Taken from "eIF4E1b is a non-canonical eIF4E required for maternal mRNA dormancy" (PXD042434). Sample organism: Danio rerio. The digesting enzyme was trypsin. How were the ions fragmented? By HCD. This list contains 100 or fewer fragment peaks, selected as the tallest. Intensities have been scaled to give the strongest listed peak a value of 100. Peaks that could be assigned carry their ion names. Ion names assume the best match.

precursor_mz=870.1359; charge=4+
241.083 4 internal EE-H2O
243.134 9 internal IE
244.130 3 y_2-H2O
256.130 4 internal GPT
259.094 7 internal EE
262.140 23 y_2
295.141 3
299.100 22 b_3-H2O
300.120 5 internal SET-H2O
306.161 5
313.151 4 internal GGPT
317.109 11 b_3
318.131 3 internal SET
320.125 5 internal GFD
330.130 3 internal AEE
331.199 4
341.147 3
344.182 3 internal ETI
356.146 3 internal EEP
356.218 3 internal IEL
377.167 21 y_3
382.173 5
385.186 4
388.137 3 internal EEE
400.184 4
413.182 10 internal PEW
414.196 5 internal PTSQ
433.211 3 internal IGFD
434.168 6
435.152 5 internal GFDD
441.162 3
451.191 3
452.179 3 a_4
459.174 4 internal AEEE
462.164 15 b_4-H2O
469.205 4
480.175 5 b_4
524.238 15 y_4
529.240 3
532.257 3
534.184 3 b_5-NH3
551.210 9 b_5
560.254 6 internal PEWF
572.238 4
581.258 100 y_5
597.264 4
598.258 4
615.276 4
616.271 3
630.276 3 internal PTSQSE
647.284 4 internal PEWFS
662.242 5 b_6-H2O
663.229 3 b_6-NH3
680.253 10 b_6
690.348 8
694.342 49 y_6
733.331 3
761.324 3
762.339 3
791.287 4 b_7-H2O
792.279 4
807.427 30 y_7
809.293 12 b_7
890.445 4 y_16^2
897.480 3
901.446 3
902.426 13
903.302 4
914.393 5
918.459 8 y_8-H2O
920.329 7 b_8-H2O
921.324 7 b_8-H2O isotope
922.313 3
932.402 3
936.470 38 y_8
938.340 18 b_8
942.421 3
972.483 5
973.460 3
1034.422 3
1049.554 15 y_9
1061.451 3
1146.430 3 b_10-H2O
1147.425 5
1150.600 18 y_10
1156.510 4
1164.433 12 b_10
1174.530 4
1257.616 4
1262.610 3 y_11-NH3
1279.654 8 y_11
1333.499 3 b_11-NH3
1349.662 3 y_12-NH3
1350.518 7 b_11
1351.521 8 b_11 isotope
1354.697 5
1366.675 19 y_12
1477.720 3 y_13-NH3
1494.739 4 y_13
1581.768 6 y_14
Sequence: NDSYAEEEPEWFSGGPTSQSETIELIGFDDK (firm, 99%)
PTMs: none
Explained intensity: 80%
Protein: Eukaryotic translation initiation factor 4E transporter isoform X1 (eif4enif1, A0AC58JRD3)
Position in protein: 201-231
Order not shown by the fragments: N1-S3, P9-E10, F12-G15, P16-T17, D30-K31